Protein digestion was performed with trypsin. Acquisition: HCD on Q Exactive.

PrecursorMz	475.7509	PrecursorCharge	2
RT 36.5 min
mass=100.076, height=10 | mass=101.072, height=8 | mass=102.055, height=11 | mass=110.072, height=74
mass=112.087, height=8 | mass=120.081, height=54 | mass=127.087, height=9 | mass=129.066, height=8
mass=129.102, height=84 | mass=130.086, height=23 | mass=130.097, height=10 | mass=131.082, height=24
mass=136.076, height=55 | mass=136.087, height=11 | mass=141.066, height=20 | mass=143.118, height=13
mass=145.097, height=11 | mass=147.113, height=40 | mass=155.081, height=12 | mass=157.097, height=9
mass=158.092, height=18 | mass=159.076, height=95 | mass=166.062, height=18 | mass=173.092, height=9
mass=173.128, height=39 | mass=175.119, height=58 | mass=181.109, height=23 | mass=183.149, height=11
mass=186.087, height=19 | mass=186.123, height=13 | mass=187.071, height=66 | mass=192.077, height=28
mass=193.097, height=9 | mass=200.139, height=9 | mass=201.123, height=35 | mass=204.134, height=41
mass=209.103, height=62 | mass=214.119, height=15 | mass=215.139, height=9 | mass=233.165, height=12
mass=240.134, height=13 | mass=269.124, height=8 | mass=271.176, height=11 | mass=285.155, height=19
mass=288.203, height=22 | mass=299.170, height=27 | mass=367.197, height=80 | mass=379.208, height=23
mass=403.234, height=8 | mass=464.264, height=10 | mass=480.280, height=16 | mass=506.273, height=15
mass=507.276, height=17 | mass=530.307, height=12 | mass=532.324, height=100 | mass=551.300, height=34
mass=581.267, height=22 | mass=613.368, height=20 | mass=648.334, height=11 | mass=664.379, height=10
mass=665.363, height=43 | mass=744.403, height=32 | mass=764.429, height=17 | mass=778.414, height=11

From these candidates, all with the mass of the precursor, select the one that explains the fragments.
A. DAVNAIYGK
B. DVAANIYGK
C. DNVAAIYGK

Answer: A, DAVNAIYGK. A count of matched b and y ions gives 7 for A, 5 for B and 4 for C.

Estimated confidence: near certain
Peak annotations:
  129.102 y1-H2O
  130.086 y1-NH3
  136.076 immonium Y
  147.113 y1
  159.076 a2
  186.123 y2-H2O
  187.071 b2
  204.134 y2
  285.155 internal AVN
  299.170 internal NAI
  367.197 y3
  480.280 y4
  648.334 y6-NH3
  665.363 y6
  764.429 y7